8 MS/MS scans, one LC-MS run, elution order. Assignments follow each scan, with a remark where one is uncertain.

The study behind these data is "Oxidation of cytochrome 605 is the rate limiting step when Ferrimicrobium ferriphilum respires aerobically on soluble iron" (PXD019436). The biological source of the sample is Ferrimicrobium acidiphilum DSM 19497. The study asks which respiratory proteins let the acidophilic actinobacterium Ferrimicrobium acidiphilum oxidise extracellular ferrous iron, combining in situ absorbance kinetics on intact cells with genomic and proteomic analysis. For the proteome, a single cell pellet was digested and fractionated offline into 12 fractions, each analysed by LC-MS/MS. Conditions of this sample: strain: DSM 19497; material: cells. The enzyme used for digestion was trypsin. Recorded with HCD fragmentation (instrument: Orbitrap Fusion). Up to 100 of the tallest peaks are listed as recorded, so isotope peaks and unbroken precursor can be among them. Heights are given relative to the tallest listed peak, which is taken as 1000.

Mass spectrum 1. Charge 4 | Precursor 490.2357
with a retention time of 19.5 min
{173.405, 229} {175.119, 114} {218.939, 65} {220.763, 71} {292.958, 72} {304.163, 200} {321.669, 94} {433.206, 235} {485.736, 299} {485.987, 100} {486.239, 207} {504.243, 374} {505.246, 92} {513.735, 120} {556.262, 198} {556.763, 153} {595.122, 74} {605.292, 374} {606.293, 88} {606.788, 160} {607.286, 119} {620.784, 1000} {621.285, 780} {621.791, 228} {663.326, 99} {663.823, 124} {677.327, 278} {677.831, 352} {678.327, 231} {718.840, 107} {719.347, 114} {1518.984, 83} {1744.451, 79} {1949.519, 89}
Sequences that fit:
* VDRRDPNEEQ[Deamidated]LTAQ[Deamidated]ER: 0.95
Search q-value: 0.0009
Order not fixed by the main ion series: V1-D5, P6-E9
Ions assigned:
m/z 175.12: y1
m/z 304.16: y2
m/z 433.21: y3
m/z 504.24: y4
m/z 605.29: y5
m/z 321.67: b5^2
m/z 556.26: b9^2
m/z 620.78: b10^2
m/z 677.33: b11^2
m/z 718.84: b12-H2O^2
m/z 485.74: precursor-H2O^4
m/z 485.99: precursor-H2O^4 M+1
m/z 486.24: precursor-H2O^4 M+2
m/z 505.25: y4 M+1
m/z 556.76: b9^2 M+1
m/z 606.29: y5 M+1
m/z 621.29: b10^2 M+1
m/z 621.79: b10^2 M+2
m/z 677.83: b11^2 M+1
m/z 678.33: b11^2 M+2
m/z 719.35: b12-H2O^2 M+1

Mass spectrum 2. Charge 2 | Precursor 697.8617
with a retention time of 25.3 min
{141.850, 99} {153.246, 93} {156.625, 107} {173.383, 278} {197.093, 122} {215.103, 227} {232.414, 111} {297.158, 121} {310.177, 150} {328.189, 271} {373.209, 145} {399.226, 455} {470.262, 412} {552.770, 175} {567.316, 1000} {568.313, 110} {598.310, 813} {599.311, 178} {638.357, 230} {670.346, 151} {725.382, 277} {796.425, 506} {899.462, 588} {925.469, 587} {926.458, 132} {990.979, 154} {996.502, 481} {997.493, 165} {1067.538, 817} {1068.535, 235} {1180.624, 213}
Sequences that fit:
* [Delta:H(2)C(2)]-TSIAAEASAPPPEK: 0.85
* something else: 0.15
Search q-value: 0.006
Order not fixed by the main ion series: T1-S2, P12-K14
Ions assigned:
m/z 373.21: y3
m/z 567.32: y5
m/z 638.36: y6
m/z 725.38: y7
m/z 796.43: y8
m/z 996.50: y10
m/z 1067.54: y11
m/z 1180.62: y12
m/z 215.10: b2
m/z 328.19: b3
m/z 399.23: b4
m/z 470.26: b5
m/z 670.35: b7
m/z 925.47: b10
m/z 197.09: b2-H2O
m/z 310.18: b3-H2O
m/z 1068.54: y11 M+1

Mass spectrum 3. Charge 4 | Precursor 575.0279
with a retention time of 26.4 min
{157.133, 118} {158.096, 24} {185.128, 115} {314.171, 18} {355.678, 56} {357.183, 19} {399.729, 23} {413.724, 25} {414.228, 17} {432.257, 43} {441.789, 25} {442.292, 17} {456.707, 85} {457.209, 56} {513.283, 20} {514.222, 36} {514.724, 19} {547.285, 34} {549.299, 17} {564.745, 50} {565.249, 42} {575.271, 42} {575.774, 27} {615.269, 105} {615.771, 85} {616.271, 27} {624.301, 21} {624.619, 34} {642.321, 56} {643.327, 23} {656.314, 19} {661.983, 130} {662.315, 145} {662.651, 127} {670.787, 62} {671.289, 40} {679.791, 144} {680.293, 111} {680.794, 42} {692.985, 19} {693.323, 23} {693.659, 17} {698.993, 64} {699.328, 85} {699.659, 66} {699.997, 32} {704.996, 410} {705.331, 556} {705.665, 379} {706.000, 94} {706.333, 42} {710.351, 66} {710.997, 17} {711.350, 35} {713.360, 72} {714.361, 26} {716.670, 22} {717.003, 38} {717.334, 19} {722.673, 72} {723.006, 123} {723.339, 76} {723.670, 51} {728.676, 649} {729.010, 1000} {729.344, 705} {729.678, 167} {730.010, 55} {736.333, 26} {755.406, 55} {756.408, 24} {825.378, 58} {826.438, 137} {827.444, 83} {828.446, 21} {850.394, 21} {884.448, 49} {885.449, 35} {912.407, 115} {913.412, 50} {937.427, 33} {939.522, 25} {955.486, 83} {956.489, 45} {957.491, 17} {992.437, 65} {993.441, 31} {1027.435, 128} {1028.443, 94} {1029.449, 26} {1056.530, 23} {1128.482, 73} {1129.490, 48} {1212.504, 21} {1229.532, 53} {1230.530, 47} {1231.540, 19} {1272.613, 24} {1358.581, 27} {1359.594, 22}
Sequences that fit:
* IAQ[Deamidated]IRNEIETTDSDYDREK: 0.85
* IAQIRN[Deamidated]EIETTDSDYDREK: 0.10
These differ only in where the modification sits.
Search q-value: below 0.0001
Order not fixed by the main ion series: I4-E7, R17-K19
Ions assigned, taking the likeliest candidate:
m/z 432.26: y3
m/z 547.29: y4
m/z 710.35: y5
m/z 355.68: y5^2
m/z 825.38: y6
m/z 912.41: y7
m/z 456.71: y7^2
m/z 1027.44: y8
m/z 514.22: y8^2
m/z 1128.48: y9
m/z 564.75: y9^2
m/z 1229.53: y10
m/z 615.27: y10^2
m/z 1358.58: y11
m/z 679.79: y11^2
m/z 736.33: y12^2
m/z 661.98: y16^3
m/z 705.00: y17^3
m/z 728.68: y18^3
m/z 185.13: b2
m/z 314.17: b3
m/z 826.44: b7
m/z 413.72: b7^2
m/z 939.52: b8
m/z 1212.50: y10-NH3
m/z 670.79: y11-H2O^2
m/z 157.13: a2
m/z 513.28: int(Q[Deamidated]IRN)
m/z 414.23: b7^2 M+1
m/z 457.21: y7^2 M+1
m/z 514.72: y8^2 M+1
m/z 565.25: y9^2 M+1
m/z 615.77: y10^2 M+1
m/z 616.27: y10^2 M+2
m/z 662.32: y16^3 M+1
m/z 662.65: y16^3 M+2
m/z 671.29: y11-H2O^2 M+1
m/z 680.29: y11^2 M+1
m/z 680.79: y11^2 M+2
m/z 705.33: y17^3 M+1
m/z 705.67: y17^3 M+2
m/z 706.00: y17^3 M+3
m/z 711.35: y5 M+1
m/z 729.01: y18^3 M+1
m/z 729.34: y18^3 M+2
m/z 729.68: y18^3 M+3
m/z 827.44: b7 M+1
m/z 828.45: b7 M+2
m/z 913.41: y7 M+1
m/z 1028.44: y8 M+1
m/z 1029.45: y8 M+2
m/z 1129.49: y9 M+1
m/z 1230.53: y10 M+1
m/z 1231.54: y10 M+2
m/z 1359.59: y11 M+1

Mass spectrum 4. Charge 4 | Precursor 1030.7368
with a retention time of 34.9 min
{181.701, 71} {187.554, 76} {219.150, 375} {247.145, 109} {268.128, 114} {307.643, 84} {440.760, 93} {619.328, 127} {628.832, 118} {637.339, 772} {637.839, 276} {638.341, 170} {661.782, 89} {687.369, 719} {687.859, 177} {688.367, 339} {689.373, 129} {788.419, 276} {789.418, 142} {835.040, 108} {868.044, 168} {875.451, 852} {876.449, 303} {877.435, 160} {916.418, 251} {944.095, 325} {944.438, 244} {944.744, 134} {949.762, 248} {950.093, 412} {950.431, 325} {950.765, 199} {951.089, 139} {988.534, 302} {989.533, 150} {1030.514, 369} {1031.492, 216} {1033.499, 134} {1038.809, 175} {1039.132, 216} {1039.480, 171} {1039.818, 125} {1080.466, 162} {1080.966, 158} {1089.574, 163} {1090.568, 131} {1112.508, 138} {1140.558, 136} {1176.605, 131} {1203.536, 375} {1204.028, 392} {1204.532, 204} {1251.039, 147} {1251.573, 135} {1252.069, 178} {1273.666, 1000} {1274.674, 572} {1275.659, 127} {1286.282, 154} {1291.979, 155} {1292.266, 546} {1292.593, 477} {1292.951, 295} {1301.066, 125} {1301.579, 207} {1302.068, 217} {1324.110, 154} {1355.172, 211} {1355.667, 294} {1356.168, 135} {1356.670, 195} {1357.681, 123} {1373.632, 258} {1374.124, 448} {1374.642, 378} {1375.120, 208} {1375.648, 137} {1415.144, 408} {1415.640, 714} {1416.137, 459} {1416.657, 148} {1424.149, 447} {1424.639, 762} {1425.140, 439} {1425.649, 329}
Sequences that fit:
* FVTEM[Oxidation]NSYAQ[Deamidated]SLGLHHTHYGDPSGVTPSTLSTPSDQLK: 0.35
* FVTEM[Oxidation]N[Deamidated]SYAQSLGLHHTHYGDPSGVTPSTLSTPSDQLK: 0.35
* something else: 0.30
These differ only in where the modification sits.
Ions assigned, taking the likeliest candidate:
m/z 687.37: y6
m/z 788.42: y7
m/z 875.45: y8
m/z 988.53: y9
m/z 1089.57: y10
m/z 1176.61: y11
m/z 1273.67: y12
m/z 637.34: y12^2
m/z 687.86: y13^2
m/z 247.15: b2
m/z 1203.54: b21^2
m/z 835.04: b22^3
m/z 1373.63: b25^2
m/z 1424.15: b26^2
m/z 949.76: b26^3
m/z 628.83: y12-NH3^2
m/z 1415.14: b26-H2O^2
m/z 219.15: a2
m/z 637.84: y12^2 M+1
m/z 638.34: y12^2 M+2
m/z 688.37: y6 M+1
m/z 689.37: y6 M+2
m/z 789.42: y7 M+1
m/z 876.45: y8 M+1
m/z 950.09: b26^3 M+1
m/z 950.43: b26^3 M+2
m/z 950.77: b26^3 M+3
m/z 989.53: y9 M+1
m/z 1090.57: y10 M+1
m/z 1204.03: b21^2 M+1
m/z 1204.53: b21^2 M+2
m/z 1274.67: y12 M+1
m/z 1374.12: b25^2 M+1
m/z 1415.64: b26-H2O^2 M+1
m/z 1416.14: b26-H2O^2 M+2
m/z 1424.64: b26^2 M+1
m/z 1425.14: b26^2 M+2
m/z 1425.65: b26^2 M+3

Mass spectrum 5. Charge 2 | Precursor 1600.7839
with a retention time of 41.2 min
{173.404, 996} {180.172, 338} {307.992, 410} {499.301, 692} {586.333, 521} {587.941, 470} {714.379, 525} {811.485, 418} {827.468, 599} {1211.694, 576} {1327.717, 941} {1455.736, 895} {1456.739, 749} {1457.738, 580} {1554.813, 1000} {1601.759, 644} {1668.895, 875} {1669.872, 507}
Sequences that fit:
* EAVEDAVQENYEGVIVEN[Deamidated]GLDVIQSPNLR: 0.90
Order not fixed by the main ion series: E1-I15, E17-N18, G19-V22, P26-R29
Ions assigned:
m/z 499.30: y4
m/z 586.33: y5
m/z 714.38: y6
m/z 827.47: y7
m/z 1211.69: y11
m/z 1455.74: y13
m/z 1554.81: y14
m/z 1456.74: y13 M+1
m/z 1457.74: y13 M+2

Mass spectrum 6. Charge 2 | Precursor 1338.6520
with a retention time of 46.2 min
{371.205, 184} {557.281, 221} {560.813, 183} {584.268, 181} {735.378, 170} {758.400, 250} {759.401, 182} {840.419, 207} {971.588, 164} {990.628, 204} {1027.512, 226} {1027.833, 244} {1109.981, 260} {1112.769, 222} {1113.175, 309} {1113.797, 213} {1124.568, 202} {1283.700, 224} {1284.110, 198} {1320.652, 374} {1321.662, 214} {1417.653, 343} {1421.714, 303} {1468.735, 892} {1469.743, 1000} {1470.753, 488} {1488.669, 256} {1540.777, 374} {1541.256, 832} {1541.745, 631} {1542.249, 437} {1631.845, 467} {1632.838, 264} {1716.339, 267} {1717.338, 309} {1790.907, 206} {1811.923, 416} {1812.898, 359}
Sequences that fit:
* AWIADGSYPLLATSNFGASFDVASSK with an M+1 precursor: 0.60
* something else: 0.40
Ions assigned:
m/z 840.42: y8
m/z 1417.65: y14
m/z 1488.67: y15
m/z 1811.92: y18
m/z 371.21: b3
m/z 557.28: b5
m/z 735.38: y7-H2O

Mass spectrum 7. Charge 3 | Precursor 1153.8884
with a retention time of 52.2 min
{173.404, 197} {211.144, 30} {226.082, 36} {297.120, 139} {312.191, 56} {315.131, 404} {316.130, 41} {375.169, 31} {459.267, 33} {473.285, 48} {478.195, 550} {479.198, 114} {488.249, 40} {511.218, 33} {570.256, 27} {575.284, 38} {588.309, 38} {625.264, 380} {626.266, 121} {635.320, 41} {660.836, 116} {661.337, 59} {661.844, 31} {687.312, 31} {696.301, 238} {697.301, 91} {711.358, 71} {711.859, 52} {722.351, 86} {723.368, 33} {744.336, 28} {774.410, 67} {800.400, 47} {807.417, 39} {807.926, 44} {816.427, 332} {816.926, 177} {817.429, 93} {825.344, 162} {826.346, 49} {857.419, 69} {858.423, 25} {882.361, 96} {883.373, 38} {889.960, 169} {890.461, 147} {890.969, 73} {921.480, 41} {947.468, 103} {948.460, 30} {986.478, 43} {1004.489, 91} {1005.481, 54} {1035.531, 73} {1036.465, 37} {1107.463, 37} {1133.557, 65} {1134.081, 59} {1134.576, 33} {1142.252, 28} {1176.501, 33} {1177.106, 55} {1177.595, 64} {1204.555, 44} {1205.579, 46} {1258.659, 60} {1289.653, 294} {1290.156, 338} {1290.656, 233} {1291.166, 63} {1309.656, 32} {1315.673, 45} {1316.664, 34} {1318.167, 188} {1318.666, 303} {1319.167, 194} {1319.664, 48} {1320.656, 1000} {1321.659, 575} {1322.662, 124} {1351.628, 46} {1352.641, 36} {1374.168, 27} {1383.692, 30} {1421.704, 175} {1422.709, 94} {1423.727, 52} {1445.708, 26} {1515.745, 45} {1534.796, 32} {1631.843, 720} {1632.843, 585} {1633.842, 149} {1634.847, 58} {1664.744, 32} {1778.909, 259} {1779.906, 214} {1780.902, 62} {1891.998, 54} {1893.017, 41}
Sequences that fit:
* [Formyl]-GGTAYFAEGPGASPNYIFPLTPSTNFSVDNLAR: 0.90
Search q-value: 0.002
Order not fixed by the main ion series: G1-A4, P10-A12, S13-Y16, P22-T24, S27-V28, N30-R33
Ions assigned:
m/z 473.29: y4
m/z 588.31: y5
m/z 774.41: y7
m/z 921.48: y8
m/z 1035.53: y9
m/z 1320.66: y12
m/z 660.84: y12^2
m/z 1421.70: y13
m/z 711.36: y13^2
m/z 1534.80: y14
m/z 1631.84: y15
m/z 816.43: y15^2
m/z 1778.91: y16
m/z 889.96: y16^2
m/z 1892.00: y17
m/z 1177.11: y21^2
m/z 1289.65: y24^2
m/z 1318.17: y25^2
m/z 315.13: b4
m/z 478.20: b5
m/z 625.26: b6
m/z 696.30: b7
m/z 825.34: b8
m/z 882.36: b9
m/z 807.42: y15-H2O^2
m/z 1309.66: y25-NH3^2
m/z 1374.17: y26-NH3^2
m/z 226.08: b3-H2O
m/z 297.12: b4-H2O
m/z 1176.50: b13-H2O
m/z 1664.74: b17-NH3
m/z 211.14: int(PL)
m/z 312.19: int(PLT)
m/z 375.17: int(PNY)
m/z 488.25: int(PNYI)
m/z 511.22: int(YFAE)
m/z 635.32: int(PNYIF)
m/z 479.20: b5 M+1
m/z 626.27: b6 M+1
m/z 661.34: y12^2 M+1
m/z 661.84: y12^2 M+2
m/z 697.30: b7 M+1
m/z 711.86: y13^2 M+1
m/z 807.93: y15-H2O^2 M+1
m/z 816.93: y15^2 M+1
m/z 817.43: y15^2 M+2
m/z 826.35: b8 M+1
m/z 890.46: y16^2 M+1
m/z 890.97: y16^2 M+2
m/z 1290.16: y24^2 M+1
m/z 1290.66: y24^2 M+2
m/z 1291.17: y24^2 M+3
m/z 1318.67: y25^2 M+1
m/z 1319.17: y25^2 M+2
m/z 1319.66: y25^2 M+3
m/z 1321.66: y12 M+1
m/z 1322.66: y12 M+2
m/z 1422.71: y13 M+1
m/z 1632.84: y15 M+1
m/z 1633.84: y15 M+2
m/z 1634.85: y15 M+3
m/z 1779.91: y16 M+1
m/z 1780.90: y16 M+2
m/z 1893.02: y17 M+1

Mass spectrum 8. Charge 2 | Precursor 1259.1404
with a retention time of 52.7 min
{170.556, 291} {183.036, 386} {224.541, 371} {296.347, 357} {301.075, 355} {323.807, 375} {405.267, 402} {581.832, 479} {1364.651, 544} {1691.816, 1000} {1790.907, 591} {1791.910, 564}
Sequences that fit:
* VVGTN[Deamidated]GVVVDLVEDLTQEEMLTR: 0.60
* something else: 0.40
Ions assigned:
m/z 1364.65: y11
m/z 1691.82: y14
m/z 1790.91: y15
m/z 1791.91: y15 M+1